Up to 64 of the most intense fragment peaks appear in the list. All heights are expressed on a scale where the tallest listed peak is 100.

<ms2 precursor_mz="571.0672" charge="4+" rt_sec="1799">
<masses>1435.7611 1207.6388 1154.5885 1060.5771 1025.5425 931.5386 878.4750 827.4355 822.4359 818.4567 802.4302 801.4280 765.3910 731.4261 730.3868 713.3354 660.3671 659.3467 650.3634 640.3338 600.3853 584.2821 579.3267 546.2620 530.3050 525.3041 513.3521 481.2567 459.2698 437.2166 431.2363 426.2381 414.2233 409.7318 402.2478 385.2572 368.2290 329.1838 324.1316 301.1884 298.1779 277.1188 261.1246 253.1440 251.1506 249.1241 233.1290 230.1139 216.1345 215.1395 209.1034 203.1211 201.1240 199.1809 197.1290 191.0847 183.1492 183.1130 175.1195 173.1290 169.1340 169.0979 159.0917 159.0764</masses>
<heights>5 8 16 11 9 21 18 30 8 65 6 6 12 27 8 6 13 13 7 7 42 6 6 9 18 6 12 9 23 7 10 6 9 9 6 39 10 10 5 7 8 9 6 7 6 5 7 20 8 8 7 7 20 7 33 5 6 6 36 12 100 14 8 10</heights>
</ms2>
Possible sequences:
* PVTGAVLHADLFEISMSKPIR (confidence 0.99)
Modifications: none; Calculated monoisotopic mass: 2280.2300 Da; Cleavages seen: 15 of 20; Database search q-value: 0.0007; Observed mass: 2280.240 Da; Peptide ends: one end was not made by the enzyme
Annotated peaks: y1 = 175.1195, y3 = 385.2572, y4 = 513.3521, y5 = 600.3853, y6 = 731.4261, y7 = 818.4567, y7²⁺ = 409.7318, y8 = 931.5386, y9 = 1060.5771, y12 = 1435.7611, y14²⁺ = 822.4359, b2 = 197.1290, b3 = 298.1779, b5 = 426.2381, b6 = 525.3041, b10²⁺ = 481.2567, y3-NH3 = 368.2290, y7-NH3 = 801.4280, a2 = 169.1340, TG internal = 159.0764, VT-CO internal = 173.1290, VT-H2O internal = 183.1130, VT internal = 201.1240, HA internal = 209.1034, SK internal = 216.1345, TGA internal = 230.1139, FE-CO internal = 249.1241, LH internal = 251.1506, FE internal = 277.1188, HAD internal = 324.1316, VTGA internal = 329.1838, LHAD internal = 437.2166, y7-NH3 iso1 = 802.4302

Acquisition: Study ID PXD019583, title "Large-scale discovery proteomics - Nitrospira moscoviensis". The origin of the sample is Nitrospira moscoviensis. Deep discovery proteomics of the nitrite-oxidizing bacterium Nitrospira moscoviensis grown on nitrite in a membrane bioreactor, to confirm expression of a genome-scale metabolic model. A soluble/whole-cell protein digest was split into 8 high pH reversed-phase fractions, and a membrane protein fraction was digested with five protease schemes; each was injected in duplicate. Experimental condition: strain: M-1; genome: NZ_CP011801.1; material: cells; medium: NOB mineral salts medium with nitrite; setting: membrane bioreactor, steady state; extract: membrane protein fraction (DDM solubilised). Enzyme used for proteolysis: trypsin. Data were collected on Q Exactive.